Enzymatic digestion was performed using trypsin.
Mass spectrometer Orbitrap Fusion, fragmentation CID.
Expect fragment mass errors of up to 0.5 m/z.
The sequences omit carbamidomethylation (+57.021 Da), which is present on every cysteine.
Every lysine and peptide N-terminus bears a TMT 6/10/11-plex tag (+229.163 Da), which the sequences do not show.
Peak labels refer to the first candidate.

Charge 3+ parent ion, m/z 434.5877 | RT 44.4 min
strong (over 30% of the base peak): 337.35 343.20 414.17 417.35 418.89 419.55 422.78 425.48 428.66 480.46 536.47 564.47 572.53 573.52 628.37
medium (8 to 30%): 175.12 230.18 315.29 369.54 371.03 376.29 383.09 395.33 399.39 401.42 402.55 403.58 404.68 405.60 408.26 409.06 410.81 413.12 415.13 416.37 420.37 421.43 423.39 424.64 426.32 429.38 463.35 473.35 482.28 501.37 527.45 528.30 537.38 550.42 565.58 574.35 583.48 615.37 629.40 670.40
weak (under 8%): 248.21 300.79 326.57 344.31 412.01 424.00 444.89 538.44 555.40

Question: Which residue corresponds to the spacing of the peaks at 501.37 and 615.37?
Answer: It works out to 114.00, which fits asparagine (N) (residue mass 114.04).

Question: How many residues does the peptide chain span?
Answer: Its length is 10 residues.

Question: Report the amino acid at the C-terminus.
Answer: Arginine (R).

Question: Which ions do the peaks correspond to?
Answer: y1 at 175.12 | y5 2+ at 300.79 | y7 2+ at 401.42 | b3 at 501.37 | b4 at 615.37 | b9 2+ at 564.47 | y4-NH3 at 482.28 | b9-H2O 2+ at 555.40 | a1 at 315.29 | a3 at 473.35 | y3 or b1 at 343.20 | y9 2+ or b7 2+ at 480.46 | p-H2O 3+ at 428.66

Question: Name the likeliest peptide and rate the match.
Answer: ISANSTRPAR
Match probability: 99%

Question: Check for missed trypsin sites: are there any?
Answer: Zero.

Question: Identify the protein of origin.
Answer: Breast cancer type 2 susceptibility protein (BRCA2, P51587), residues 2778 to 2787.

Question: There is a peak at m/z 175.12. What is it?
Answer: m/z 175.12 is assigned as y1, that is, the last residue (R), charge 1+.